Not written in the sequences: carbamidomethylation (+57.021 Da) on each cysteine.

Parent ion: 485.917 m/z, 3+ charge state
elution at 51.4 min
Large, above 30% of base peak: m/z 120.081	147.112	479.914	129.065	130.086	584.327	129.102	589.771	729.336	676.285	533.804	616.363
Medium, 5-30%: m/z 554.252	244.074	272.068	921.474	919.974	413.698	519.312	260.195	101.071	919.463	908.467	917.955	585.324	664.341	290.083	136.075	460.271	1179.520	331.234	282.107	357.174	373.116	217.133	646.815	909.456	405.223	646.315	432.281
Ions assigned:
y1 +K 147.112
y2 +I 260.195
y3 +A 331.234
y4 +T 432.281
y5 +S 519.312
y6 +P 616.363
y8(2+) +RF 460.271
y9(2+) +F 533.804
y10(2+) +T 584.327
y11(2+) +C 664.341
y1-H2O 129.102
y1-NH3 130.086
b2-NH3 272.068
b3-NH3 373.116
b5-NH3 676.285
b9-H2O(2+) 554.252
b10-NH3 1179.520
b10-H2O(2+) 589.771
b11-H2O(2+) 646.315
a1 101.071
precursor-H2O(3+) 479.914
PSTA internal 357.174
TFR internal 405.223
Imm-F 120.081
b11-H2O(2+) 13C 646.815
Assignment: QCTFRFPSTAIK
Est. probability: 0.99
Protein: Forkhead box protein K1 (FOXK1, P85037); Species: Homo sapiens; Order not fixed by the main ion series: R5-F6

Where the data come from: Biological source: Homo sapiens. The sample: extract: whole proteome; method: triplex SILAC (light/medium/heavy), basic reversed-phase fractionation, Q Exactive; silac mix: light lenalidomide 1 uM, medium lenalidomide 10 uM, heavy DMSO; fraction: 13. For digestion, trypsin was used. How were the ions fragmented? By HCD.